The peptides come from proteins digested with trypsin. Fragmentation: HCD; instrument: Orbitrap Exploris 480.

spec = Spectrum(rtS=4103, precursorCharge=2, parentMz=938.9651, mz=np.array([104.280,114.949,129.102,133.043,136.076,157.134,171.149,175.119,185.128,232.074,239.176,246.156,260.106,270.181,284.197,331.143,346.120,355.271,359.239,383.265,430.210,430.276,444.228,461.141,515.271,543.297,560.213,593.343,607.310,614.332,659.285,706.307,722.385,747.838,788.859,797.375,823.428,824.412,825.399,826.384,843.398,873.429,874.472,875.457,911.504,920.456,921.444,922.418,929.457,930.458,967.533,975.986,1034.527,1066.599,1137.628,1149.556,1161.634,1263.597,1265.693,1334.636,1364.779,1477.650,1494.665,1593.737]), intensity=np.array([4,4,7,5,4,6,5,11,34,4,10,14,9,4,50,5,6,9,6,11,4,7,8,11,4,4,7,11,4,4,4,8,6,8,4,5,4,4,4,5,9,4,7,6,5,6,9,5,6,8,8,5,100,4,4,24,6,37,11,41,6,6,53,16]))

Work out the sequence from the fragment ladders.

Precursor: m/z 938.9651; charge: 2+; neutral mass: 1875.916 Da.

y ladder from the C-terminus, baseline water + proton = 19.018:
y1 175.119: +156.101 = R
y2 246.156: +71.037 = A
y3 359.239: +113.083 = L/I
y4 430.276: +71.037 = A
y5 593.343: +163.067 = Y
y6 722.385: +129.042 = E
y7 823.428: +101.043 = T
y9 1034.527: +211.099 = possibly N + P
y10 1149.556: +115.029 = D
y11 1263.597: +114.041 = N
y12 1334.636: +71.039 = A
y13 1494.665: +160.029 = C(+57.02)
y14 1593.737: +99.072 = V
Beyond the last y ion, up to the whole peptide (MH+): 283.19 = a gap, left open

b series, N-terminal residue first, counted from a proton (1.007):
b2 185.128: +184.121 = possibly A + L/I
b3 284.197: +99.069 = V
b4 383.265: +99.068 = V
b5 543.297: +160.032 = C(+57.02)
b6 614.332: +71.035 = A
b8 843.398: +229.066 = possibly D + N

Putting the steps together: [184.121 Da]VVC[+57.0215]AND[211.099 Da]TEYALAR. This is not a full sequence. Read L as L or I.

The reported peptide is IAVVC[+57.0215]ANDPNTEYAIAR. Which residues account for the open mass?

IA weighs 184.121, for the gap of 184.121.
PN weighs 211.096, for the gap of 211.099.
Calculated mass 1875.915 Da; observed 1875.916 Da.

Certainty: very high, 99%
Matched peaks: 175.119 is y1 | 246.156 is y2 | 359.239 is y3 | 430.276 is y4 | 593.343 is y5 | 722.385 is y6 | 823.428 is y7 | 1034.527 is y9 | 1149.556 is y10 | 1263.597 is y11 | 1334.636 is y12 | 1494.665 is y13 | 747.838 is y13²⁺ | 1593.737 is y14 | 797.375 is y14²⁺ | 185.128 is b2 | 284.197 is b3 | 383.265 is b4 | 543.297 is b5 | 614.332 is b6 | 843.398 is b8 | 920.456 is y8-NH3 | 1477.650 is y13-NH3 | 788.859 is y14-NH3²⁺ | 825.399 is b8-H2O | 826.384 is b8-NH3 | 157.134 is a2 | 355.271 is a4 | 930.458 is prec-NH3²⁺ | 232.074 is int. C[+57.0215]A | 260.106 is int. VC[+57.0215] | 270.181 is int. AVV | 331.143 is int. VC[+57.0215]A | 346.120 is int. C[+57.0215]AN | 430.210 is int. AVVC[+57.0215] | 133.043 is imm(C(cam)) | 136.076 is imm(Y)